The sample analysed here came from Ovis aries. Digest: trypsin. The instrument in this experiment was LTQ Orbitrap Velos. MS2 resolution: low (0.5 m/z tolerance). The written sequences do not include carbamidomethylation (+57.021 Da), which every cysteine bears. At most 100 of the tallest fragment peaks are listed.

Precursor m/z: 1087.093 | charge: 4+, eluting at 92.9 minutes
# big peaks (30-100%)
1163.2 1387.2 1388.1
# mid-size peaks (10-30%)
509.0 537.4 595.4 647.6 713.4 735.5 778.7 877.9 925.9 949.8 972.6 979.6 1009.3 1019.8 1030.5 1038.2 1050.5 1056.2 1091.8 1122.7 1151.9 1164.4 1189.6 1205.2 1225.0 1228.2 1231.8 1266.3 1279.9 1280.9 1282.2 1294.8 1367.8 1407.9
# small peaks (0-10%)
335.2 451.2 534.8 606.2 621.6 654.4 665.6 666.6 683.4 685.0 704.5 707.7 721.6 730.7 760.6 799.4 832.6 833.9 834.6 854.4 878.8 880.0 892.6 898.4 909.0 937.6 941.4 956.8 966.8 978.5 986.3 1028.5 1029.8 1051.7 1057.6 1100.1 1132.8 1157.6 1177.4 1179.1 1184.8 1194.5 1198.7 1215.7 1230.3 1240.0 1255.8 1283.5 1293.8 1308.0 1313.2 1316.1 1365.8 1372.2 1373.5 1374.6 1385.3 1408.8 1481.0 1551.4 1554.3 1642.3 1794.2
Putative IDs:
1) LLSHTLLVTLACHLPNDFTPAVHASLDKFLANVSTVLTSK selected as M+1 (prob. 80%)
2) something unlisted (prob. 20%)
Peaks accounted for: 1387.2 [y26 2+] | 1163.2 [b11] | 1019.8 [y10] | 778.7 [b7] | 1279.9 [y12] | 647.6 [b6-H2O] | 1091.8 [b10] | 1407.9 [y13] | 877.9 [b8] | 735.5 [y7] | 1280.9 [y12 isotope] | 1122.7 [b20 2+] | 760.6 [b7-H2O] | 1794.2 [y17] | 1132.8 [y11] | 834.6 [y8] | 451.2 [b4] | 730.7 [b13 2+] | 335.2 [y3] | 878.8 [b8 isotope] | 1408.8 [y13 isotope] | 1100.1 [y21 2+] | 665.6 [b6]